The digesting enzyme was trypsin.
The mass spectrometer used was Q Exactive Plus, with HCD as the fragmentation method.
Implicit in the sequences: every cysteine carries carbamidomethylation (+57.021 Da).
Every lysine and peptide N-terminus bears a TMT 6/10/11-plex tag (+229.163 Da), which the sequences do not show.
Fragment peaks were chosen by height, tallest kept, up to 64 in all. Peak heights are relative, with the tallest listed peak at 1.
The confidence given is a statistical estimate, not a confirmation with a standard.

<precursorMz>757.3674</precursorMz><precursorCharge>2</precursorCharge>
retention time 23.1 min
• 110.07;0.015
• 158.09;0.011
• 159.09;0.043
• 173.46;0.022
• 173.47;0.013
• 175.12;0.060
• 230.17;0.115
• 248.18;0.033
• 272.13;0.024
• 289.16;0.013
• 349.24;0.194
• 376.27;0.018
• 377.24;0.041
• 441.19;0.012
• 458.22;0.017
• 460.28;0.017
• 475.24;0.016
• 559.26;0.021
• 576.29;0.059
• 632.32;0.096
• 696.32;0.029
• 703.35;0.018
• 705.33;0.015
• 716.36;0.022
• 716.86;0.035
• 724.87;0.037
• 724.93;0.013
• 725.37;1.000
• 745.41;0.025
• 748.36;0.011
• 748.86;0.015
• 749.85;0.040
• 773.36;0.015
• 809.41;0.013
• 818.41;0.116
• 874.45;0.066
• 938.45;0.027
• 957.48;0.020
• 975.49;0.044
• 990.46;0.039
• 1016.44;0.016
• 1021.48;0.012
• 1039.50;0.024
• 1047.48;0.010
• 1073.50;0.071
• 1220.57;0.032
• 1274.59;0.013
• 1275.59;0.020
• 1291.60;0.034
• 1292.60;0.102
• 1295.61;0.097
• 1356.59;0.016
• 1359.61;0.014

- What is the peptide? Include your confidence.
  1. FM[+15.9949]GDIETWNR, 99%

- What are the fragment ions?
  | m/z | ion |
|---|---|
| 158.09 | y1-NH3 |
| 159.09 | imm W |
| 175.12 | y1 |
| 230.17 | intact tag |
| 272.13 | y2-NH3 |
| 289.16 | y2 |
| 349.24 | a1 |
| 377.24 | b1 |
| 458.22 | y3-NH3 |
| 460.28 | b2-CH4SO |
| 475.24 | y3 |
| 559.26 | y4-NH3 |
| 576.29 | y4 |
| 632.32 | b4-CH4SO |
| 696.32 | b4 |
| 705.33 | y5 |
| 725.37 | precursor-CH4SO++ |
| 745.41 | b5-CH4SO |
| 748.36 | precursor-H2O++ |
| 748.86 | precursor-NH3++ |
| 809.41 | b5 |
| 818.41 | y6 |
| 874.45 | b6-CH4SO |
| 938.45 | b6 |
| 975.49 | b7-CH4SO |
| 990.46 | y8 |
| 1021.48 | b7-H2O |
| 1039.50 | b7 |
| 1073.50 | y9-CH4SO |